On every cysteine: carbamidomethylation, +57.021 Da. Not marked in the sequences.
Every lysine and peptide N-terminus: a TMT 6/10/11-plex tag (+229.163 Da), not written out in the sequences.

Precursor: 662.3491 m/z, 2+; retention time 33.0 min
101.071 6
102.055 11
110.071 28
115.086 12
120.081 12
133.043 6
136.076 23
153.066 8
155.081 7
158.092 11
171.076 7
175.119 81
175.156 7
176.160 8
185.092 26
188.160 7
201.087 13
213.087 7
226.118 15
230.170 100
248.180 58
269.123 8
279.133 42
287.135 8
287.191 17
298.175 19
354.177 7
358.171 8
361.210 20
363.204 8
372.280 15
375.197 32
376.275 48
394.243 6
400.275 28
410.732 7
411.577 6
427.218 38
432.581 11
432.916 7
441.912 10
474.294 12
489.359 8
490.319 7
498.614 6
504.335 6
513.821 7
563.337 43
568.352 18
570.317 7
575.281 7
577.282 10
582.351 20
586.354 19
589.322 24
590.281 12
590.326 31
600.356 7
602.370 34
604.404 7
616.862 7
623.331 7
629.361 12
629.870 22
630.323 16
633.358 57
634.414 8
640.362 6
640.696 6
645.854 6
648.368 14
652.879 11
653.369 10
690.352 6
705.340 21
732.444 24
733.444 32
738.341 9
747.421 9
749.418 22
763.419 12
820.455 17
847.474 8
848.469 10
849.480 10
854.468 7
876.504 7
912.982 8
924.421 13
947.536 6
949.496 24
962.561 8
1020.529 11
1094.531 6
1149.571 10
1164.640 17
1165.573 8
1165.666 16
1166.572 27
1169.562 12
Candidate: GLWYAEAER (very high)
Calculated mass: 1322.6822 Da | Error: +1.1 ppm | Share of listed intensity explained: 29% | Specificity: one end was not made by the enzyme
Peaks accounted for:
102.055: imm. E
136.076: imm. Y
158.092: y1-NH3
175.119: y1
230.170: intact tag
287.135: y2-NH3
287.191: b1
358.171: y3-NH3
372.280: a2
375.197: y3
400.275: b2
575.281: y5
586.354: b3
738.341: y6
749.418: b4
820.455: b5
924.421: y7
949.496: b6
1020.529: b7
1149.571: b8

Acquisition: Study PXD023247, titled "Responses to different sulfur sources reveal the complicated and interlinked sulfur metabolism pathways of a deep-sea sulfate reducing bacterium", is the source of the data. Sampled organism(s): Oceanidesulfovibrio marinus. Conditions of this sample: run type: fraction series; strain: CS1; material: cells. The proteins had been digested by trypsin. The mass spectrometer used was Q Exactive Plus, with HCD as the fragmentation method.